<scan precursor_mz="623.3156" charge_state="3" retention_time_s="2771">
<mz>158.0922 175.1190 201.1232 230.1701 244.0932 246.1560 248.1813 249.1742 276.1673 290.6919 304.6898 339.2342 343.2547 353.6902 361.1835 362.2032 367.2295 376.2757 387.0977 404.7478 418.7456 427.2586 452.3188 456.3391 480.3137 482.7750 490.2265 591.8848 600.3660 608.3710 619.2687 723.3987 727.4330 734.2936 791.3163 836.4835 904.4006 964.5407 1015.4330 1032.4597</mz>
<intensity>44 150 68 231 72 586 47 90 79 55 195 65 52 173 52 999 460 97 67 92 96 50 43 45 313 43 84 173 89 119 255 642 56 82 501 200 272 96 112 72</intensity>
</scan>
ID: (tmt)-HLQDLQLGDEEDAR (confident, 99%)
Mods: a TMT 6/10/11-plex tag on the N-terminus; Molecular formula: C75[13C]4H127N22[15N]O29; Monoisotopic mass: 1866.9275 Da; Bonds covered: 13 of 13; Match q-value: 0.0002; From protein: MKIAA0187 protein (Bms1, Q6ZQH0); Stretches of unproven order: none
Interpreted peaks:
175.1190,y1+ +R
246.1560,y2+ +A
361.1835,y3+ +D
490.2265,y4+ +E
619.2687,y5+ +E
734.2936,y6+ +D
791.3163,y7+ +G
904.4006,y8+ +L
1032.4597,y9+ +Q
367.2295,b1+ +(tmt)-H
480.3137,b2+ +L
608.3710,b3+ +Q
304.6898,b3++
723.3987,b4+ +D
362.2032,b4++
836.4835,b5+ +L
418.7456,b5++
964.5407,b6+ +Q
482.7750,b6++
158.0922,y1-NH3+
1015.4330,y9-NH3+
353.6902,b4-NH3++
339.2342,a1+
452.3188,a2+
244.0932,int. QD
230.1701,intact tag

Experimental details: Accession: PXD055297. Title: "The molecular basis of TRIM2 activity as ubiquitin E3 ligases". Organisms in this study: Homo sapiens and Mus musculus. The sample: method: TMT isobaric labelling, high pH reversed-phase fractionation, nanoLC-MS/MS DDA; fraction: fraction 7. The protease used was trypsin. Fragmented using HCD.